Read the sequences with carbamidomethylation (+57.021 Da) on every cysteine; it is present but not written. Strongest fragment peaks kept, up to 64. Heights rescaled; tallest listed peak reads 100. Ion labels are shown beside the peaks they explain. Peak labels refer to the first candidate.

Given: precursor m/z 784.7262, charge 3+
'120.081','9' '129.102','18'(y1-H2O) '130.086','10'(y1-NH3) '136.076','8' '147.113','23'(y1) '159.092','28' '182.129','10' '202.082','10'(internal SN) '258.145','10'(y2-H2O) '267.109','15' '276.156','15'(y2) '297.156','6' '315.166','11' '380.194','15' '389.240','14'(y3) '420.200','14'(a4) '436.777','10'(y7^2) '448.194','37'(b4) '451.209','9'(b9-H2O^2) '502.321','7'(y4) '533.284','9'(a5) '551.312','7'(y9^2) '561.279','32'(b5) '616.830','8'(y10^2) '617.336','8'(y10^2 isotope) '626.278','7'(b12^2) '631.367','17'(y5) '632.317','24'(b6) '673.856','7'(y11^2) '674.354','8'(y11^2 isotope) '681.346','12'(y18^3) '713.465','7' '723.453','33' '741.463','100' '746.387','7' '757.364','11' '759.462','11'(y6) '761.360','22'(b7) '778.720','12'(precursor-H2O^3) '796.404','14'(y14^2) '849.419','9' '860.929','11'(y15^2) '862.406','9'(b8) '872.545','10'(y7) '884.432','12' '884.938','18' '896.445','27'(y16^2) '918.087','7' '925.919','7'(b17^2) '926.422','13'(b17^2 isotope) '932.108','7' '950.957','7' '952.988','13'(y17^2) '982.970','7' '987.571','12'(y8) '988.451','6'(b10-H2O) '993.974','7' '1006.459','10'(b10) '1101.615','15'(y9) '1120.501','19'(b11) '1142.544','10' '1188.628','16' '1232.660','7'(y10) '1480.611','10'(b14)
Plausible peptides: {"[-17.0265]-QAQHLAETGSNMNDLKELLEK": "very likely, 90%"}
Mods: cyclisation to pyroglutamate on the N-terminus
Monoisotopic mass: 2351.1427 Da
Precursor mass error: +6.0 ppm
Intensity explained: 60%
Organism: Homo sapiens
Neutral mass: 2351.157 Da

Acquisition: Source organism: Homo sapiens. Sample details: clinical group: histologically normal; time: fetal; material: liver; extract: basic reversed-phase peptide fractionation; method: basic reversed-phase fractionation, LTQ Orbitrap Elite; fraction: 10. Proteins were proteolysed with trypsin. Ion dissociation was performed by HCD.